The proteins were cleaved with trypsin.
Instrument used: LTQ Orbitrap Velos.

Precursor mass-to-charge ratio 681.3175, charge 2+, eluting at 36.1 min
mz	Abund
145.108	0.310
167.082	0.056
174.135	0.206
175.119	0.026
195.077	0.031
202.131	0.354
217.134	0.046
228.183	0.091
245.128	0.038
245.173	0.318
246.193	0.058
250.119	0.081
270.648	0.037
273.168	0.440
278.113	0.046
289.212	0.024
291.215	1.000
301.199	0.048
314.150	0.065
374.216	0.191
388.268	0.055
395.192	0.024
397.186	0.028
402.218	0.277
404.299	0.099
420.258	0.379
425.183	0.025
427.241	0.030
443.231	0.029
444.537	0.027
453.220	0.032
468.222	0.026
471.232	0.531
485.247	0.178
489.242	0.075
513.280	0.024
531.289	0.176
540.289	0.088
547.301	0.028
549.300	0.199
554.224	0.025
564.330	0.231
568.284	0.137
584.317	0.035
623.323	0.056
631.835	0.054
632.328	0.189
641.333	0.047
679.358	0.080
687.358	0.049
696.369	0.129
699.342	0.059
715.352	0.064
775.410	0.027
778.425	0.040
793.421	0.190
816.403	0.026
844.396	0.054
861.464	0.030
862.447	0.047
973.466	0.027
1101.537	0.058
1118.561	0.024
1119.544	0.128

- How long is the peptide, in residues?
  It has 9 residues.

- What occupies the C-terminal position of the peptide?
  Residue: lysine (K).

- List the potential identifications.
  [iTRAQ4plex]-GAES[Phospho]PFEEK[iTRAQ4plex] (very strong, 99%)

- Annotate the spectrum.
  intact tag at 145.11, a1 at 174.14, b1 at 202.13, int(PF-CO) at 217.13, int(PF) at 245.13, a2 at 245.17, b2 at 273.17, y1 at 291.22, a3 at 374.22, y2 at 420.26, b4-H3PO4 at 471.23, y3-H2O at 531.29, y3 at 549.30, b5-H3PO4 at 568.28, p-H3PO4^2 at 632.33, y4 at 696.37, b6-H3PO4 at 715.35, y5-H2O at 775.41, y5 at 793.42, b7-H3PO4 at 844.40, y6-H3PO4 at 862.45

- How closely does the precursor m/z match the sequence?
  +3.6 ppm, based on a calculated m/z of 681.3151.

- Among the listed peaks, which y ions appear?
  y1, y2, y3, y4 and y5.

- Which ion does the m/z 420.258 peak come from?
  Ion y2 is the peak at m/z 420.258: the last 2 residues (EK), charge 1+.